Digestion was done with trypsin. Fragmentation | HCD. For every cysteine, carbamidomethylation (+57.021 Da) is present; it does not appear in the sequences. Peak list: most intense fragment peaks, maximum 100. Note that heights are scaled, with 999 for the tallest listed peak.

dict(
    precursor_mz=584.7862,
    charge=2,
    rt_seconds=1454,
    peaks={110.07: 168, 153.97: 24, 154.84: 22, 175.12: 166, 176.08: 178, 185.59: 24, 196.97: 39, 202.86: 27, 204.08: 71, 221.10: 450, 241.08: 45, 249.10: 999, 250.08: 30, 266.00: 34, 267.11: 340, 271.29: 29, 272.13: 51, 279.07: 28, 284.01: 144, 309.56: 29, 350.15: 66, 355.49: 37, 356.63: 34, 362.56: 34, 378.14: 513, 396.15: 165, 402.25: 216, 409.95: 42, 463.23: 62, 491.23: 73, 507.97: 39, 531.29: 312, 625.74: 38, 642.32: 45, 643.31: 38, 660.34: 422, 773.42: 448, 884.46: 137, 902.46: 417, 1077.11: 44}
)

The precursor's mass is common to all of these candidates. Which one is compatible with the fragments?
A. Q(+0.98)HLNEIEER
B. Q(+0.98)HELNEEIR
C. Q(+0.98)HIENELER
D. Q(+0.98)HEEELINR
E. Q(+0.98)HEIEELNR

Q(+0.98)HEIEELNR, choice E. Number of matched b and y ions: 3 for A, 6 for B, 4 for C, 6 for D and 8 for E.

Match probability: 0.99
Peaks accounted for:
m/z 175.12: y1
m/z 402.25: y3
m/z 531.29: y4
m/z 660.34: y5
m/z 773.42: y6
m/z 902.46: y7
m/z 267.11: b2
m/z 396.15: b3
m/z 272.13: y2-NH3
m/z 642.32: y5-H2O
m/z 643.31: y5-NH3
m/z 884.46: y7-H2O
m/z 249.10: b2-H2O
m/z 250.08: b2-NH3
m/z 378.14: b3-H2O
m/z 491.23: b4-H2O
m/z 110.07: immonium H